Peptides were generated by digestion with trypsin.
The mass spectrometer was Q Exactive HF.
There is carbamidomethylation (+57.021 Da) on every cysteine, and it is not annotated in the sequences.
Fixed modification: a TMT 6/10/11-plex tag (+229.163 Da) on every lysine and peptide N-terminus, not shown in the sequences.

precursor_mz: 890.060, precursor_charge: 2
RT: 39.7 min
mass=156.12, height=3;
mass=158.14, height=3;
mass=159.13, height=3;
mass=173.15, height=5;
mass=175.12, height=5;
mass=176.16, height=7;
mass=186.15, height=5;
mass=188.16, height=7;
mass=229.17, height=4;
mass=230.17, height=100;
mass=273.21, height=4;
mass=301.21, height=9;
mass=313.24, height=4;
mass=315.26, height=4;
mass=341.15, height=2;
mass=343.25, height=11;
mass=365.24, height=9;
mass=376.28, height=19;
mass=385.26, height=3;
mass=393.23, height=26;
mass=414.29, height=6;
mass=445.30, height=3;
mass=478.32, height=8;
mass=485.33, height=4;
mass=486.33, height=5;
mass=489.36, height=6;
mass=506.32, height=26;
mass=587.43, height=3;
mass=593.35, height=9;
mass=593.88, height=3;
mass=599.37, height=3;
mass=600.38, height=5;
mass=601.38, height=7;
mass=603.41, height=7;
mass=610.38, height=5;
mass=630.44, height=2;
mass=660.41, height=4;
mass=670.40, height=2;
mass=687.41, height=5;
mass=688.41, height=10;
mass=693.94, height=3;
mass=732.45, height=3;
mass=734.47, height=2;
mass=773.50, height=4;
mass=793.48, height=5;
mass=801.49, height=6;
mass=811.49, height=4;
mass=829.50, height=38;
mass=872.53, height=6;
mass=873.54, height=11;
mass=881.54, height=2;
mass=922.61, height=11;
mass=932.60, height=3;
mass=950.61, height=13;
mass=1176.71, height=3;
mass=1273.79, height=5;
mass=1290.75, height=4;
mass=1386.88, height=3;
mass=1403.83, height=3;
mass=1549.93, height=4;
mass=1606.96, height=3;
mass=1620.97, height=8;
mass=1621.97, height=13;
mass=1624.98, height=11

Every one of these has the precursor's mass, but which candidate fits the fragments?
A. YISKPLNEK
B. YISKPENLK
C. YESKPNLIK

Option B. In terms of matched b and y ions, the counts are 12 for A, 16 for B and 7 for C.

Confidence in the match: almost certain
Peak annotations: 376.28 -> y1; 489.36 -> y2; 603.41 -> y3; 732.45 -> y4; 829.50 -> y5; 593.88 -> y6²⁺; 1273.79 -> y7; 1386.88 -> y8; 693.94 -> y8²⁺; 393.23 -> b1; 506.32 -> b2; 593.35 -> b3; 950.61 -> b4; 1176.71 -> b6; 1290.75 -> b7; 1403.83 -> b8; 811.49 -> y5-H2O; 932.60 -> b4-H2O; 365.24 -> a1; 478.32 -> a2; 922.61 -> a4; 881.54 -> p-NH3²⁺; 341.15 -> internal PEN; 230.17 -> whole tag